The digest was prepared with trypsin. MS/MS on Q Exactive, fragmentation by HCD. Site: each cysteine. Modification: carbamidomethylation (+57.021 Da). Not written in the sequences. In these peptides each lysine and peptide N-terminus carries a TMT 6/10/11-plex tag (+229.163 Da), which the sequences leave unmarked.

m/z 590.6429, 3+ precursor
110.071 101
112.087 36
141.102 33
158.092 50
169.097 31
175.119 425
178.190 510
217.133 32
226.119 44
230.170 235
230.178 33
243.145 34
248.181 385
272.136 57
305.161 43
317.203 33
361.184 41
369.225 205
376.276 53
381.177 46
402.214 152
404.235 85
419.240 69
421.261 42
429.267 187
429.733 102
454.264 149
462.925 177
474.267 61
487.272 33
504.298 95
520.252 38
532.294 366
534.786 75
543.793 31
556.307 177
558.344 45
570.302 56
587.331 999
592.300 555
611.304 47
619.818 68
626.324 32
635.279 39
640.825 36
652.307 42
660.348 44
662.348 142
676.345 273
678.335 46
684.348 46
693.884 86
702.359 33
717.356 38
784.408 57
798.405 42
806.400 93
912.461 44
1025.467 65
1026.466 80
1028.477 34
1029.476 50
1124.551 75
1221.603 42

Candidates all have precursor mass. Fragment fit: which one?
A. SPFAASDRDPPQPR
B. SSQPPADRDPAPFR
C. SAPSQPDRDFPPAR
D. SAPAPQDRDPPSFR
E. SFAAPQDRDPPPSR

Answer: B
Matching b and y ions: 3 for A, 15 for B, 9 for C, 3 for D and 3 for E.

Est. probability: 99%
Fragment matches: y5 587.331, b9^2 592.300, y1 175.119, b3 532.294, b11^2 676.345, tag ion 230.170, y3-NH3 402.214, y7^2 429.733, a3 504.298, b2 404.235, y10-NH3 1124.551, b8^2 534.786, y3 419.240, y11^2 619.818, int DR 272.136, y5-NH3 570.302, y1-NH3 158.092, y11-NH3^2 611.304, y6-H2O 684.348, int PPAD 381.177, int QP 226.119, b7 912.461, y2-NH3 305.161, b13^2 798.405, y11-NH3 1221.603, int PPADRD 652.307, b10^2 640.825, imm R-NH3 112.087, y6 702.359, int PA-CO 141.102, b1 317.203, int PA 169.097